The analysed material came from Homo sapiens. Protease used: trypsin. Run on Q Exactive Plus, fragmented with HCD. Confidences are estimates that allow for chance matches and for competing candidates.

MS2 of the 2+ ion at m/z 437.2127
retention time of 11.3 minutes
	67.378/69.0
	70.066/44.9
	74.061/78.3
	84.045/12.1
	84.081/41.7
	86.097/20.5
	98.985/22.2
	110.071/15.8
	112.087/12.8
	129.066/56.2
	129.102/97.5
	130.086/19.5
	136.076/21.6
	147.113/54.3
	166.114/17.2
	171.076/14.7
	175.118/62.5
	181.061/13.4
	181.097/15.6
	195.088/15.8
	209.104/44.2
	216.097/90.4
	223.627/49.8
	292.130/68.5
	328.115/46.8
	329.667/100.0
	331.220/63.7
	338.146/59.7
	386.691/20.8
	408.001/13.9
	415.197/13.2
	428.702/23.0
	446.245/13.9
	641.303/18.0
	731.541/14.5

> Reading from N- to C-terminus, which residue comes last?
Residue: arginine (R).

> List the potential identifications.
{"TNPDDRR": "98%"}

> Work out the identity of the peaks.
ion	m/z
immonium P	70.066
a1	74.061
immonium R-NH3	112.087
y1	175.118
b2	216.097
int. PDD	328.115
y5 2+	329.667
y2	331.220
y6 2+	386.691
p-NH3 2+	428.702
y3	446.245
y5-NH3	641.303